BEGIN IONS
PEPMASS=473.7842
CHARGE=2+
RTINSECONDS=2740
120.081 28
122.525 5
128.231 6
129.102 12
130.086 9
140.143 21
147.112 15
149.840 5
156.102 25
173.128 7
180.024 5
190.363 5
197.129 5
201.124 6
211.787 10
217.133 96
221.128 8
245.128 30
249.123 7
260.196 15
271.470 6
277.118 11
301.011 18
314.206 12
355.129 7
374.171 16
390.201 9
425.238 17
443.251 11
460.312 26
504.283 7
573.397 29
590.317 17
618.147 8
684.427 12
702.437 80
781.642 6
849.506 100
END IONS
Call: PFEIK(lac)LK
Estimated confidence: 90%
PTMs: lactylation on K5
Theoretical neutral mass: 945.5535 Da
Matched intensity: 77%
Bond coverage: 6 of 6
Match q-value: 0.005
Order not fixed by the main ion series: none
Matched peaks: 120.081 (imm. F) | 129.102 (y1-H2O) | 130.086 (y1-NH3) | 147.112 (y1) | 217.133 (a2) | 245.128 (b2) | 249.123 (FE-CO internal) | 260.196 (y2) | 277.118 (FE internal) | 314.206 (IK(lac) internal) | 374.171 (b3) | 390.201 (FEI internal) | 425.238 (EIK(lac)-H2O internal) | 443.251 (EIK(lac) internal) | 460.312 (y3) | 573.397 (y4) | 590.317 (FEIK(lac) internal) | 684.427 (y5-H2O) | 702.437 (y5) | 849.506 (y6)

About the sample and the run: Sample species: Frankliniella sp. BIOUG14947-G11. Sample details: material: whole insect; extract: anti-lactyllysine immunoaffinity enrichment. The protein sample was treated with trypsin for digestion. Setup: Q Exactive HF, HCD.